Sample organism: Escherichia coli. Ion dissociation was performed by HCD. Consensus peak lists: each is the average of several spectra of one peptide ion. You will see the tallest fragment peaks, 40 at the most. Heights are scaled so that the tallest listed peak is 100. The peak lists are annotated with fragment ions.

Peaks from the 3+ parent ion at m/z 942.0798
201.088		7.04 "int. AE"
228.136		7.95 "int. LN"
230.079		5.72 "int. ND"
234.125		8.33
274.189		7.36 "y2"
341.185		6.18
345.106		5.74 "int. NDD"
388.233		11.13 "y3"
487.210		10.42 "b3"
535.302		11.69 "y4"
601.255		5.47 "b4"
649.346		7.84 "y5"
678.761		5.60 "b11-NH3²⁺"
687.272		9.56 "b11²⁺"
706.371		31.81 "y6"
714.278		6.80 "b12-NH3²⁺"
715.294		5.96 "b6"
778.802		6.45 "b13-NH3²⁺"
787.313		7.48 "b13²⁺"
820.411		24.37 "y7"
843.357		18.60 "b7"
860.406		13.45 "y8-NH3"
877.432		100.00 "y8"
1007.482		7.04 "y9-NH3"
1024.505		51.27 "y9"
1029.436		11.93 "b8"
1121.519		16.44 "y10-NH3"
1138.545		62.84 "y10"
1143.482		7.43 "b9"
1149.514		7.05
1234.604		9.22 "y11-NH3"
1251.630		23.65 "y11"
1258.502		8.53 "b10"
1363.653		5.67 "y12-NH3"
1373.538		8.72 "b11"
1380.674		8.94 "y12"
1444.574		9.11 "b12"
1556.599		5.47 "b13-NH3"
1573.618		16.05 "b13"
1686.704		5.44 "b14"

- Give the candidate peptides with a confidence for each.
  YWHNGGQWNDDAELNFGNGNFNVR - almost certain, 99%